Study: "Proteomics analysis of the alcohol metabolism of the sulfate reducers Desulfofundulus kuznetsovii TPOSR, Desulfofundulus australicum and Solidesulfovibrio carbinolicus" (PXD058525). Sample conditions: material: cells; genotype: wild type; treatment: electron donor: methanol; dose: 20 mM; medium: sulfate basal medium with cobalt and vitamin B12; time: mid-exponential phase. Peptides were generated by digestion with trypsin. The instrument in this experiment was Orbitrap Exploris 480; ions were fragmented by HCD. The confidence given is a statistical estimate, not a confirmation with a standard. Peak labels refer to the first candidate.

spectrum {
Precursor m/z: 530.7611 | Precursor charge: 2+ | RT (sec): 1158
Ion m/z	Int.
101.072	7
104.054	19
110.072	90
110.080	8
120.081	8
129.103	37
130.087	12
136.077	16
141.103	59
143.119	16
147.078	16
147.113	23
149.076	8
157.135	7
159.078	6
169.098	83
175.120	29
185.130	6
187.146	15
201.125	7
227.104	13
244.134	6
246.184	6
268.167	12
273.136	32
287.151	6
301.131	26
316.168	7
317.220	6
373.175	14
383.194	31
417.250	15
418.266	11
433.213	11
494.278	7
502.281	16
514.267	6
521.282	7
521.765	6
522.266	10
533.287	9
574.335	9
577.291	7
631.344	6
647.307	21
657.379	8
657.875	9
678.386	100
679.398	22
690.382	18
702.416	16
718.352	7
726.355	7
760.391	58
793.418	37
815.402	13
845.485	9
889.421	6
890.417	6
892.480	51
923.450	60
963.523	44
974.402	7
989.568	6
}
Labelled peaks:
110.072,imm(H)
923.450,y(7)
760.391,y(6)
273.136,a(2)
175.120,y(1)
301.131,b(2)
647.307,y(5)
136.077,imm(Y)
417.250,y(3)
521.765,p-H2O 2+
514.267,y(4)-H2O
Candidates, best first:
1) HYLDDLER	98%
Error: +8.6 ppm | Intensity explained: 29%